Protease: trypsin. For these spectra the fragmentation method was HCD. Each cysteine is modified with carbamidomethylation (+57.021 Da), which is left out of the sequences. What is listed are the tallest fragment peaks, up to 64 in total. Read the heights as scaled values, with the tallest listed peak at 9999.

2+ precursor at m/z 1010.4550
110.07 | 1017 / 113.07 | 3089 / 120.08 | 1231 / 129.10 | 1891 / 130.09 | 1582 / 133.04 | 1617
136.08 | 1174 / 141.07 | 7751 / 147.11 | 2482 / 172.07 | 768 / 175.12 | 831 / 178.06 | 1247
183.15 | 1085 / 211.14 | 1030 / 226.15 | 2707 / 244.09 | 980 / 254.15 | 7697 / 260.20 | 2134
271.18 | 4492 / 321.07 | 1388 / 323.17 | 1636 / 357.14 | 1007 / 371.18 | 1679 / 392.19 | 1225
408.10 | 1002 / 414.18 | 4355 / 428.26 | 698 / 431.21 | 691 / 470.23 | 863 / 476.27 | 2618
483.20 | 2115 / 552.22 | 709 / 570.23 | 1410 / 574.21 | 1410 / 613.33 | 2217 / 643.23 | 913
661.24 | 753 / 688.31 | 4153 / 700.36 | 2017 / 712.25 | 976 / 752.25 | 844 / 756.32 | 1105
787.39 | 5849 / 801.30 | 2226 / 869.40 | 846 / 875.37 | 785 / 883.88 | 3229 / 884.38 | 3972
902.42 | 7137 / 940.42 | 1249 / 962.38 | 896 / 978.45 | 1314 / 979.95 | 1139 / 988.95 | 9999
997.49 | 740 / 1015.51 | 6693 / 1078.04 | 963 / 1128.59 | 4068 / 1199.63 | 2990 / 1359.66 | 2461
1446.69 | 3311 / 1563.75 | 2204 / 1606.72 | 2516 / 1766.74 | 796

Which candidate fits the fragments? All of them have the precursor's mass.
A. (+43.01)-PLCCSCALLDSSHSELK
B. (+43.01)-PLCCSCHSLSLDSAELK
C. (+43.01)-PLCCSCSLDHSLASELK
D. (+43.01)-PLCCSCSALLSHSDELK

A

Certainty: 99%
Peak labels:
147.11 y1
260.20 y2
476.27 y4
613.33 y5
700.36 y6
787.39 y7
902.42 y8
1015.51 y9
1128.59 y10
1199.63 y11
1359.66 y12
1446.69 y13
1606.72 y14
1766.74 y15
883.88 y15++
940.42 y16++
141.07 b1
254.15 b2
414.18 b3
574.21 b4
661.24 b5
129.10 y1-H2O
130.09 y1-NH3
997.49 y9-H2O
875.37 y15-NH3++
643.23 b5-H2O
113.07 a1
226.15 a2
321.07 int. CC
408.10 int. CCS
110.07 immonium H
133.04 immonium C(cam)
884.38 y15++ M+1